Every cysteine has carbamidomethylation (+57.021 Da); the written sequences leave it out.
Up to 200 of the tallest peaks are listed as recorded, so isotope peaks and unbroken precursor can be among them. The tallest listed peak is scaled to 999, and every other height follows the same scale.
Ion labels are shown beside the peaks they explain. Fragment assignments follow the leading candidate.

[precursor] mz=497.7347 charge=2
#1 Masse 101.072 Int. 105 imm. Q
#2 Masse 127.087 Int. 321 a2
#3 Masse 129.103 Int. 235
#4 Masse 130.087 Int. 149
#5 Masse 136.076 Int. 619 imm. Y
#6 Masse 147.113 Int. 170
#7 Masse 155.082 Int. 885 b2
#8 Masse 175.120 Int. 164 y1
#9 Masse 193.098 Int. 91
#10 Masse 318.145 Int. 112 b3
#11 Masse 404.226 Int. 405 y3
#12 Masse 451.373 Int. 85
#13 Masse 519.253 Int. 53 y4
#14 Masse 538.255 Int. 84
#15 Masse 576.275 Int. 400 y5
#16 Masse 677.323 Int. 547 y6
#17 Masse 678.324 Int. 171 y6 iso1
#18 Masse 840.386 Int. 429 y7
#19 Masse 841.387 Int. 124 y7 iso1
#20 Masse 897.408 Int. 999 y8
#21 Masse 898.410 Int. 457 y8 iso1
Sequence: PGYTGDQTR, probability 0.99
Formula: C41H63N13O16
Calculated monoisotopic mass: 993.4516 Da
Error: +3.3 ppm
Share of listed intensity explained: 88%
Backbone bonds with an ion: 7 of 8
Source protein: Thrombospondin-4 (THBS4, F7E0P3)
Protein positions: 408-416

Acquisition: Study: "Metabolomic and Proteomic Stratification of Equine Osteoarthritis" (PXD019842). Sample origin: Equus caballus. Protease used: trypsin. The peptides were measured on Q Exactive.